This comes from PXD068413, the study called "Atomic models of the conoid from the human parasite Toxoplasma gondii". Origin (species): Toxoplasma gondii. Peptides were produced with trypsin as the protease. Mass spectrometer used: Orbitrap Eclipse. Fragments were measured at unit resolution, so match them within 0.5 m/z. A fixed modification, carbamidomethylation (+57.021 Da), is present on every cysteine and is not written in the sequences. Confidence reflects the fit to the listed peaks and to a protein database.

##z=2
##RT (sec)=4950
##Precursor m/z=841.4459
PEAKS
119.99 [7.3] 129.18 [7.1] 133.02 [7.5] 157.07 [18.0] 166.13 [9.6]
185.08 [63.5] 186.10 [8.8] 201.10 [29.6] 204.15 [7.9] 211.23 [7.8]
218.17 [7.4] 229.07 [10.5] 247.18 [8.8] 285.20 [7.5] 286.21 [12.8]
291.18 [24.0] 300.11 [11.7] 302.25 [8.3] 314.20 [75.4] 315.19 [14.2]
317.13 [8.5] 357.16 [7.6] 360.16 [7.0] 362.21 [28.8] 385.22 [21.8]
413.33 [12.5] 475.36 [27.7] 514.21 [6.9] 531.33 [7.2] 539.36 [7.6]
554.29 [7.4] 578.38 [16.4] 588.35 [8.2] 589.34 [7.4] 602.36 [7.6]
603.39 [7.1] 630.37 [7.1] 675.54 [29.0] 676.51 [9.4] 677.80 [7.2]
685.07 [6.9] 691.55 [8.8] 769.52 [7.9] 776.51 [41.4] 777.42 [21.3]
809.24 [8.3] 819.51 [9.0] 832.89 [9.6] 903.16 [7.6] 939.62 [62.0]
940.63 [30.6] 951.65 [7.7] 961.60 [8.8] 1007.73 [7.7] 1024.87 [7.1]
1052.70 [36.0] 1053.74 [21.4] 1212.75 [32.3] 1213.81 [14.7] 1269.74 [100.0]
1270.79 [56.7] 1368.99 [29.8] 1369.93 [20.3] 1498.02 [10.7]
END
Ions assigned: 204.15 is y(2) +GK, 291.18 is y(3) +S, 362.21 is y(4) +A, 475.36 is y(5) +L, 588.35 is y(6) +L, 675.54 is y(7) +S, 776.51 is y(8) +T, 939.62 is y(9) +Y, 1052.70 is y(10) +L, 1212.75 is y(11) +C, 1269.74 is y(12) +G, 1368.99 is y(13) +V, 685.07 is y(13)++, 1498.02 is y(14) +E, 185.08 is b(2) +IA, 314.20 is b(3) +E, 413.33 is b(4) +V, 630.37 is b(6) +GC, 1007.73 is b(9) +LYT, 129.18 is y(1)-H2O, 157.07 is a(2), 286.21 is a(3), 602.36 is a(6), 676.51 is y(7) isotope, 777.42 is y(8) isotope, 940.63 is y(9) isotope, 1053.74 is y(10) isotope, 1213.81 is y(11) isotope, 1270.79 is y(12) isotope, 1369.93 is y(13) isotope
Best candidate: IAEVGCLYTSLLASGK
Confidence: high
Alternatives: none found
PTMs: only the fixed ones
Formula: C74H124N18O24S
Precursor error: +0.9 ppm
Explained intensity: 72%
Backbone bonds with an ion: 13 of 15
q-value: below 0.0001
From protein: Transmembrane protein (TGME49_213910, S8FC61)
Location: 280-295
Observed mass: 1680.877 Da
Stretches of unproven order: I1-A2, G15-K16